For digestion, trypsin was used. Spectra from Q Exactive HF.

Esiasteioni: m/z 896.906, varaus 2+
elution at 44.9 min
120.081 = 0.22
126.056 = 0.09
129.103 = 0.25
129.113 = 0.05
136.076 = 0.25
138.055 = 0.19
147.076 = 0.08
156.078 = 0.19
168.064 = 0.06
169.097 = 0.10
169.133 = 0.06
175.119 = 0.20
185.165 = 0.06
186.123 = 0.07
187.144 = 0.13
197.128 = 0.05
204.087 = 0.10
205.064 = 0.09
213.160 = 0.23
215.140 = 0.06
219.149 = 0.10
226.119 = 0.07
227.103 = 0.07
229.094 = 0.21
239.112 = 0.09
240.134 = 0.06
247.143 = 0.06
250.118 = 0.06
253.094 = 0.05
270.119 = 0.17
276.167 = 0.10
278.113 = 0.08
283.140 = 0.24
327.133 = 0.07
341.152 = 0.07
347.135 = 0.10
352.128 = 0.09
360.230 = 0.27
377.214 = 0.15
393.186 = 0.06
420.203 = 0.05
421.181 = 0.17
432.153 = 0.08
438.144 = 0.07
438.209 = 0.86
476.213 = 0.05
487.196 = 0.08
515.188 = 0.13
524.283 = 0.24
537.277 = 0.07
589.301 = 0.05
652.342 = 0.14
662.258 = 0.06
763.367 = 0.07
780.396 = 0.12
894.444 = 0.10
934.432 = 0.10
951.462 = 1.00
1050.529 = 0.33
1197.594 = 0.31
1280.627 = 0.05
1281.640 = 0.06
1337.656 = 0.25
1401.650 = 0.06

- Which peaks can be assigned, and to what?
    120.081 Imm-F
  129.113 Imm-R
  136.076 Imm-Y
  175.119 y1
  205.064 GM[Oxidation] internal
  219.149 FV-CO internal
  229.094 b3
  247.143 FV internal
  250.118 NY-CO internal
  276.167 y2
  278.113 NY internal
  377.214 y3
  432.153 b5-NH3
  524.283 y4
  652.342 y5
  763.367 y6-NH3
  780.396 y6
  894.444 y7
  934.432 y8-NH3
  951.462 y8
  1050.529 y9
  1197.594 y10
  1337.656 y12-CH4SO
  1401.650 y12

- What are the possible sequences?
  1) GGNYGM[Oxidation]FVGNQQFTTR | 99%